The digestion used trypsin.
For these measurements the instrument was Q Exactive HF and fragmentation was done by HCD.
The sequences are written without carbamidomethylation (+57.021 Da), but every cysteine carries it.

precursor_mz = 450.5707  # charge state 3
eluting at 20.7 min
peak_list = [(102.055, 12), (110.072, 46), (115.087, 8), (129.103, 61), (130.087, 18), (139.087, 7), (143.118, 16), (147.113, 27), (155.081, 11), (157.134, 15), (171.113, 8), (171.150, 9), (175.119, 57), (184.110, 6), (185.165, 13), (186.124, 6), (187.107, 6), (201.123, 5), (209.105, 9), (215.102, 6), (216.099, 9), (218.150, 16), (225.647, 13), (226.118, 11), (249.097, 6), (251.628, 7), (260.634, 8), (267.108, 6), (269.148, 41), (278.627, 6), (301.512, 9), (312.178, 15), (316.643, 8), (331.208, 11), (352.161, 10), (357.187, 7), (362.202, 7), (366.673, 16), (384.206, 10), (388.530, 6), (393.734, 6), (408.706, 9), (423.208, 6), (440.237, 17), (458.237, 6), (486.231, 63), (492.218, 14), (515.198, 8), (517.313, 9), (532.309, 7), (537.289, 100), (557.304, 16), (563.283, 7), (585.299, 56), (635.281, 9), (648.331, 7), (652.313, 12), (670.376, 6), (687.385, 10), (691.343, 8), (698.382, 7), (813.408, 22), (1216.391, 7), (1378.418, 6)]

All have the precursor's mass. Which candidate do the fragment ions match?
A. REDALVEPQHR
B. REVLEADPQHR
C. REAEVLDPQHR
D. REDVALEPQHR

Choice C, REAEVLDPQHR.

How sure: very high, 99%
Labelled peaks: 102.055 (E immonium), 110.072 (H immonium), 175.119 (y1), 226.118 (int(PQ)), 260.634 (y4-NH3²⁺), 269.148 (y4²⁺), 312.178 (y2), 357.187 (b3), 423.208 (y3-NH3), 440.237 (y3), 458.237 (a4), 486.231 (b4), 537.289 (y4), 557.304 (a5), 585.299 (b5), 652.313 (y5), 698.382 (b6), 813.408 (b7)